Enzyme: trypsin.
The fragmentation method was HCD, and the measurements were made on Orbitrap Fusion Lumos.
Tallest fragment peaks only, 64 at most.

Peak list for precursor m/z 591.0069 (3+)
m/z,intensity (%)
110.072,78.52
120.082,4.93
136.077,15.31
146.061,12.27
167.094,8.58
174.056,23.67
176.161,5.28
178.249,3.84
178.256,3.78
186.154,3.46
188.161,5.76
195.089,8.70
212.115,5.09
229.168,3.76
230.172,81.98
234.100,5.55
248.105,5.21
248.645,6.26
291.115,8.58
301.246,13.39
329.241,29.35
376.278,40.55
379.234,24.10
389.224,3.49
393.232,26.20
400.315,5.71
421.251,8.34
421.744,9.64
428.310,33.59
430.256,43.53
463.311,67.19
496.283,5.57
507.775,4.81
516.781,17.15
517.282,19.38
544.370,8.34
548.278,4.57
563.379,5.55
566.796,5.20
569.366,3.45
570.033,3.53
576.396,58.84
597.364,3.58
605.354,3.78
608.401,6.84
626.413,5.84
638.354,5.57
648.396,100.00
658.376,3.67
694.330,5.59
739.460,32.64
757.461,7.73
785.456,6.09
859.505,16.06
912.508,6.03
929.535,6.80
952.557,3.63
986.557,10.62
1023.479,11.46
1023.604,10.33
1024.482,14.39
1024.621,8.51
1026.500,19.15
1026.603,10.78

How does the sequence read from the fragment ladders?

The neutral mass calculated from the precursor m/z 591.0069 and charge 3+ is 1769.999 Da.

y ions: C-terminus first, starting mass water plus a proton (19.018):
y1 376.278: +357.260 = K(+229.16)
y2 463.311: +87.033 = S
y3 576.396: +113.085 = L/I
y4 739.460: +163.064 = Y
y5 929.535: +190.075 = W(+3.99)
y6 986.557: +57.022 = G
Between the last y ion and the whole peptide (MH+): 784.45 = a stretch that the mass alone does not identify

For the b series, read from the N-terminus and start from a proton (1.007):
b1 329.241: +328.234 = V with the terminal +229.16
b2 428.310: +99.069 = V
b4 648.396: +220.086 = a gap that could be G + Y
b5 785.456: +137.060 = H

Partial sequence: [+229.1629]-VV[220.086 Da]HGW[+3.9949]YLSK[+229.1629]. L = Leu or Ile.

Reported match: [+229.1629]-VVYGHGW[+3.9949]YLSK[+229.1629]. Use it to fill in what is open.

The gap of 220.086 is YG, calculated 220.085.
Peptide mass: 1769.987 Da (calculated).

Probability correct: 90%
Assignments: imm H = 110.072, imm Y = 136.077, int GH-CO = 167.094, int GH = 195.089, intact tag = 230.172, int GW[+3.9949] = 248.105, a1 = 301.246, b1 = 329.241, y1 = 376.278, b5++ = 393.232, a2 = 400.315, b6++ = 421.744, b2 = 428.310, y2 = 463.311, b7-H2O++ = 507.775, b7++ = 516.781, b7++ 13C = 517.282, a3 = 563.379, y3 = 576.396, b4 = 648.396, y4 = 739.460, a5 = 757.461, b5 = 785.456, y5-NH3 = 912.508, y5 = 929.535, y6 = 986.557